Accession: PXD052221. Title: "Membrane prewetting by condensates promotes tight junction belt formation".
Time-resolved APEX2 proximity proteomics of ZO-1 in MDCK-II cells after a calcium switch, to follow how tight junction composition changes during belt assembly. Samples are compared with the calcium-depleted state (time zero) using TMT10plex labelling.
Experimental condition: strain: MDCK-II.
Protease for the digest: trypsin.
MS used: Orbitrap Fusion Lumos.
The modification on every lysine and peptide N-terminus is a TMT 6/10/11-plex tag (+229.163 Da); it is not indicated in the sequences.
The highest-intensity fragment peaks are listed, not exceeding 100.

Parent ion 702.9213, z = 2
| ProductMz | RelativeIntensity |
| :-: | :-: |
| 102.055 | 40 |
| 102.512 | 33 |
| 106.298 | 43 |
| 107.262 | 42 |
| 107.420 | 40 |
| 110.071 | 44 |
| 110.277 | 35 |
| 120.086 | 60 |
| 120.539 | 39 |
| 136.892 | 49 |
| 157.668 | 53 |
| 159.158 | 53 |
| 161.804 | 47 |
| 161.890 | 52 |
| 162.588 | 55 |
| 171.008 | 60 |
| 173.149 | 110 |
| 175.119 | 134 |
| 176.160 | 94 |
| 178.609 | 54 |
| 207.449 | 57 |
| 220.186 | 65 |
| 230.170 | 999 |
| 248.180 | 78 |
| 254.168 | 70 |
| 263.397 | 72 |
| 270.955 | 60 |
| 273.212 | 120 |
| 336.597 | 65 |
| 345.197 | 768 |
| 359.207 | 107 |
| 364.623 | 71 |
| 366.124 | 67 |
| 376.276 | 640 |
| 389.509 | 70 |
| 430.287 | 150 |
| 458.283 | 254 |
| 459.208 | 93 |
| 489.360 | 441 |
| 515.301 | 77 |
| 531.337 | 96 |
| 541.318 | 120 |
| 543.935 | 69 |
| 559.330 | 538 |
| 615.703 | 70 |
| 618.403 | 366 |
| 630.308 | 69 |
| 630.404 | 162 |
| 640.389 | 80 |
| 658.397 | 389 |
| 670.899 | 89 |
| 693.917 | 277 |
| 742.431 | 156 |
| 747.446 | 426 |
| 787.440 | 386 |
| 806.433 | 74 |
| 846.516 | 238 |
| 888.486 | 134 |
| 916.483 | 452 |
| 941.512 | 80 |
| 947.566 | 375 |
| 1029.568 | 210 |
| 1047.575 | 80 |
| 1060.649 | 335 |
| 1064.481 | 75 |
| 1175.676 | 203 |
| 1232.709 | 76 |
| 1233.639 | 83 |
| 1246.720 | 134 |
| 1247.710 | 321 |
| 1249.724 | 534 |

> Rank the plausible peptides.
DLTVEELK
Conf.: 0.99
Other possibilities: none in contention

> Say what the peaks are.
whole tag (230.17), b1 (345.20), y1 (376.28), b3 (559.33), b6 (916.48), y2 (489.36), y4 (747.45), b4 (658.40), b5 (787.44), y6 (947.57), y3 (618.40), y7 (1060.65), p-18^2+ (693.92), b2 (458.28), y5 (846.52), b7 (1029.57), a4 (630.40), a2 (430.29), a6 (888.49), b3-18 (541.32), a3 (531.34), internal TVEE (459.21), b4-18 (640.39), imm E (102.06)

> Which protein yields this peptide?
UEV and lactate/malate dehyrogenase domains (UEVLD, A0A8P0SEE3), residues 60 to 67.

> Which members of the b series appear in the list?
b1, b2, b3, b4, b5, b6 and b7.

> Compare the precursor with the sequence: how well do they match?
Error +0.2 ppm vs. calculated m/z 702.9211.